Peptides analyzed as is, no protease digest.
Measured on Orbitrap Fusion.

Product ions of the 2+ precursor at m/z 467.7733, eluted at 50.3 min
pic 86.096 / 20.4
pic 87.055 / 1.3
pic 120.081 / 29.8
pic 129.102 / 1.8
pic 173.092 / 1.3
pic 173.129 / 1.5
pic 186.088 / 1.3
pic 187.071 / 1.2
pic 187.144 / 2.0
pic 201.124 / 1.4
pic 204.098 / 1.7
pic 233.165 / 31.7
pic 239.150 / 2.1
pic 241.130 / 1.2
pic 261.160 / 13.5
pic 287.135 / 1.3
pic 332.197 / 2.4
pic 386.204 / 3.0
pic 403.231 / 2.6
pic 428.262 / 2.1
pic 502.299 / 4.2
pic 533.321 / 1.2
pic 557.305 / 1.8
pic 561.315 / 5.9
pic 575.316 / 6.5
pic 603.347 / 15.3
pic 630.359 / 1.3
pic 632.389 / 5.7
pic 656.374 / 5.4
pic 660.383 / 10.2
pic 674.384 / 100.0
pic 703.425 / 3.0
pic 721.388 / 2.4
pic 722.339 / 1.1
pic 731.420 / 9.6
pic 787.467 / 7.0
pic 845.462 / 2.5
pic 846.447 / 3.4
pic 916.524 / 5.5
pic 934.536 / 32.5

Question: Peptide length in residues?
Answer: 8 residues long.

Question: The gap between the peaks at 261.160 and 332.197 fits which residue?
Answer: For a gap of 71.037, the match is alanine (A), with residue mass 71.037.

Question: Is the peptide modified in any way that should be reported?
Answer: No, there is none to report.

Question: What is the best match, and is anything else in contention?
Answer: FIATVREV (confidence 0.99)

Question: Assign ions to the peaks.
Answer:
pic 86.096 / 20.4 immonium L/I
pic 87.055 / 1.3 unassigned
pic 120.081 / 29.8 immonium F
pic 129.102 / 1.8 unassigned
pic 173.092 / 1.3 internal AT
pic 173.129 / 1.5 internal TV-CO
pic 186.088 / 1.3 unassigned
pic 187.071 / 1.2 unassigned
pic 187.144 / 2.0 unassigned
pic 201.124 / 1.4 internal TV
pic 204.098 / 1.7 unassigned
pic 233.165 / 31.7 a2
pic 239.150 / 2.1 unassigned
pic 241.130 / 1.2 unassigned
pic 261.160 / 13.5 b2
pic 287.135 / 1.3 unassigned
pic 332.197 / 2.4 b3
pic 386.204 / 3.0 y3-NH3
pic 403.231 / 2.6 y3
pic 428.262 / 2.1 internal ATVR
pic 502.299 / 4.2 y4
pic 533.321 / 1.2 unassigned
pic 557.305 / 1.8 unassigned
pic 561.315 / 5.9 unassigned
pic 575.316 / 6.5 unassigned
pic 603.347 / 15.3 y5
pic 630.359 / 1.3 unassigned
pic 632.389 / 5.7 unassigned
pic 656.374 / 5.4 y6-H2O
pic 660.383 / 10.2 unassigned
pic 674.384 / 100.0 y6
pic 703.425 / 3.0 unassigned
pic 721.388 / 2.4 unassigned
pic 722.339 / 1.1 unassigned
pic 731.420 / 9.6 unassigned
pic 787.467 / 7.0 y7
pic 845.462 / 2.5 unassigned
pic 846.447 / 3.4 unassigned
pic 916.524 / 5.5 unassigned
pic 934.536 / 32.5 p
Looks chimeric with: RLFSGVANA (2+), giving y2 204.098, b5 561.315, b6 660.383, b7 731.420, b8 845.462